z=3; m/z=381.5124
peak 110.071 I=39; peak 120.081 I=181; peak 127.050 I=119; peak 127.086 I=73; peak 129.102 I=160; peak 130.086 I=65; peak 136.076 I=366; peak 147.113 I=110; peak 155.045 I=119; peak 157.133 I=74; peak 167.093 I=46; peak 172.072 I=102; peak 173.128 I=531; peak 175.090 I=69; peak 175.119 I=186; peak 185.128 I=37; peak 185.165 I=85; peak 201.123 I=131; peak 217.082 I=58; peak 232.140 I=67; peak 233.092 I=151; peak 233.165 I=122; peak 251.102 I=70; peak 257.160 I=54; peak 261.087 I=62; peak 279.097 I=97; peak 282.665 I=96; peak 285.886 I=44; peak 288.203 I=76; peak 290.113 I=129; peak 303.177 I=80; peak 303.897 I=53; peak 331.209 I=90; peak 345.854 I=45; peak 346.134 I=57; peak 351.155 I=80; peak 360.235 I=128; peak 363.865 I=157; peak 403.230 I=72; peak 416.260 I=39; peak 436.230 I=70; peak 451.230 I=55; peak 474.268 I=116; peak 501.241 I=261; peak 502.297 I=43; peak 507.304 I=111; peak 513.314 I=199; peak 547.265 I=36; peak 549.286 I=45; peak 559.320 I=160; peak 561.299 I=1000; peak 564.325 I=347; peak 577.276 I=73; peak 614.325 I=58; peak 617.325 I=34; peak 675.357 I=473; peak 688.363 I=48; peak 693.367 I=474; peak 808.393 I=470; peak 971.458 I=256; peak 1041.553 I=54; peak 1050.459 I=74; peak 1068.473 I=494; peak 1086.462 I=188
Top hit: GNYDEGFGRK
ID confidence: confident, 99%
Modifications: none; Molecular formula: C49H71N15O17; Calculated mass: 1141.5152 Da; Mass error: +0.1 ppm; Matched intensity: 44%; Cleavages seen: 7 of 9; Species: Mus musculus; Measured neutral mass: 1141.515 Da; Stretches of unproven order: G1-N2, G8-R9
Matched peaks:
ion	m/z
y1	147.11
y3	360.24
y4	507.30
y5	564.33
y5 2+	282.67
y6	693.37
y7	808.39
y8	971.46
b2	172.07
y1-H2O	129.10
y1-NH3	130.09
y6-H2O	675.36
y9-NH3	1068.47
b2-NH3	155.05
int. YD-CO	251.10
int. YD	279.10
F immonium	120.08
Y immonium	136.08

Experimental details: The sample is from Mus musculus. Conditions of this sample: material: CD4+ effector T cells; extract: Strep-Tactin affinity purification of PD-1 complexes. Digest: trypsin. The spectra were recorded on Orbitrap Fusion Lumos. Where isotope peaks gave a fragment's charge, it was converted to its singly charged m/z.